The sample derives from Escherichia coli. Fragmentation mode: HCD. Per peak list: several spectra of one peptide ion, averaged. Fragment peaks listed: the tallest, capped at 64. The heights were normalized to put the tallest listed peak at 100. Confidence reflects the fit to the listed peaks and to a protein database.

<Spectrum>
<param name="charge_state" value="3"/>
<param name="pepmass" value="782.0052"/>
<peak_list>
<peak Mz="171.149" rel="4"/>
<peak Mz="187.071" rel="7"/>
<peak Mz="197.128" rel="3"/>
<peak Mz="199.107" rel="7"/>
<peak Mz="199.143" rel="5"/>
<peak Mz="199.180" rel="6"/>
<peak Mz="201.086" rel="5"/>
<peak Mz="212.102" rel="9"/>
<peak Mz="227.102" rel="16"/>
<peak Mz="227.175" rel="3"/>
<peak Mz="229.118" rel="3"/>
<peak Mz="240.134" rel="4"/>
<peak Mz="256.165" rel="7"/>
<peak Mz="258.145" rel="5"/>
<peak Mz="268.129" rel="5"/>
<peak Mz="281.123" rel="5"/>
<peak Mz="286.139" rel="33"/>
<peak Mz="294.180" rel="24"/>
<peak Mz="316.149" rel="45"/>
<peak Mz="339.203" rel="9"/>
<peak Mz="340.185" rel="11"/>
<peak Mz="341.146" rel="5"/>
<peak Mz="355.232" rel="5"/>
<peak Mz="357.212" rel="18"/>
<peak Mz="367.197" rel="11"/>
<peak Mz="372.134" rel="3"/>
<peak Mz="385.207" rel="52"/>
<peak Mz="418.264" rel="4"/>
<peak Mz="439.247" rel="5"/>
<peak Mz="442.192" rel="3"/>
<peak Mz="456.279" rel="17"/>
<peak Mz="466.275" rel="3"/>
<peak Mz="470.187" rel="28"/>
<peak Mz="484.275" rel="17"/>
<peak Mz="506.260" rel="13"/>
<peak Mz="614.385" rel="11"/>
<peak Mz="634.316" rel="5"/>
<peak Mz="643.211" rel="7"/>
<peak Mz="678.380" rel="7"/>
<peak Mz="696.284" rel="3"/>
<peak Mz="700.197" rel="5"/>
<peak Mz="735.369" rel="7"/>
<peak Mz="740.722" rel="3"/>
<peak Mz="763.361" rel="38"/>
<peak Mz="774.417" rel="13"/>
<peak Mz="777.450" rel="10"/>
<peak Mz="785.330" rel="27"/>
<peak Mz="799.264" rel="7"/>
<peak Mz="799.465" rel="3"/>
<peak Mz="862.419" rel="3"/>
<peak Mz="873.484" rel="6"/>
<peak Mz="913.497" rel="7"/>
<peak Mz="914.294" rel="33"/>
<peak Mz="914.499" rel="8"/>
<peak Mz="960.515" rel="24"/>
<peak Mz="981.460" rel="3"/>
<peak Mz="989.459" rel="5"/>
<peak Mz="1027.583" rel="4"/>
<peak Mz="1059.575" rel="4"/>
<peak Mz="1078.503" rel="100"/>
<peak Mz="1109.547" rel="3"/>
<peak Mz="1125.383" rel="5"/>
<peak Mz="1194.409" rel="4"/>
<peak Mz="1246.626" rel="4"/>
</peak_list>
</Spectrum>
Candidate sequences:
#1 Q[Gln->pyro-Glu]C[Carbamidomethyl]MHC[Carbamidomethyl]VDPNC[Carbamidomethyl]VSVC[Carbamidomethyl]PVSALK: 0.99
Modifications: cyclisation to pyroglutamate on Q1, carbamidomethylation on C2, carbamidomethylation on C5, carbamidomethylation on C10 and carbamidomethylation on C14 | Monoisotopic mass: 2342.9938 Da | Matched intensity: 16% | Cleavages seen: 10 of 19 | Residues whose order the peaks leave open: Q1-C5, P8-N9, P15-V16, S17-K20
Fragment assignments: 914.294 [b7]; 960.515 [y9]; 774.417 [y7]; 614.385 [y6]; 799.264 [b6]; 643.211 [b10 2+]; 873.484 [y8]; 1125.383 [b9]; 700.197 [b5]; 1059.575 [y10]; 418.264 [y4]